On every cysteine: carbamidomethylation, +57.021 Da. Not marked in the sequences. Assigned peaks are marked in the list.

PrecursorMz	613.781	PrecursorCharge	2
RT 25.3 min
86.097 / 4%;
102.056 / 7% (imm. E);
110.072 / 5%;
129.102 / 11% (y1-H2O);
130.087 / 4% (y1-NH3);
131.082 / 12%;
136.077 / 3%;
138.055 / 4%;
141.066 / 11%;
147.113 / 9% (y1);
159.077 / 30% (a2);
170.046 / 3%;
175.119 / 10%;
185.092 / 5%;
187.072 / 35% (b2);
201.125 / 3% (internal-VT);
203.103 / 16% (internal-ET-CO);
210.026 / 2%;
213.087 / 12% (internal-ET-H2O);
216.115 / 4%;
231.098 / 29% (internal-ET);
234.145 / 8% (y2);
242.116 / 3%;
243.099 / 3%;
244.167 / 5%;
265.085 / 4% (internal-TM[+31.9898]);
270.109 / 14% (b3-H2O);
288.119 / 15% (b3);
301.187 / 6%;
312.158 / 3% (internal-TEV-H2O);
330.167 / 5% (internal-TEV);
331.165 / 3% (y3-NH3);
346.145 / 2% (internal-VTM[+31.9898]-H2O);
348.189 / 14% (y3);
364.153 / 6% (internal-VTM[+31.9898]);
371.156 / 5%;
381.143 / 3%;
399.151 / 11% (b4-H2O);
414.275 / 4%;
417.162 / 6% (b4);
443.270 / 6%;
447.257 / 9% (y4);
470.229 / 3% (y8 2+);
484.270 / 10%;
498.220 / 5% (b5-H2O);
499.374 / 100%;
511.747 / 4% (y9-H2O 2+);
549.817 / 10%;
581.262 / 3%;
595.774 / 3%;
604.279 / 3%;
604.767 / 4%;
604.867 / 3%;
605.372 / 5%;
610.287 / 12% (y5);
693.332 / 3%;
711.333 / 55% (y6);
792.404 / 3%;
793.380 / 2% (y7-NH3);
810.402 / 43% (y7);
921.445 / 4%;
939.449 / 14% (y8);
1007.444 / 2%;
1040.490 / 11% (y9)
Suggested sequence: GETEVTM[+31.9898]VNSK 0.90
Chemical formula: C48H83N13O22S | Cleavages seen: 9 of 10 | Protein match: Cytochrome f (petA, D1J7B1) | Precursor neutral mass: 1225.547 Da

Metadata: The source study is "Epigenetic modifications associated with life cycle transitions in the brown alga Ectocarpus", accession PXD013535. The sample was taken from Ectocarpus siliculosus. Recorded for this sample: strain: Ec32; material: histones from isolated nuclei; extract: acid-extracted histones, SDS-PAGE gel band, protease digest. The proteins were cleaved with trypsin. Precursors were fragmented using HCD; instrument: Q Exactive HF-X.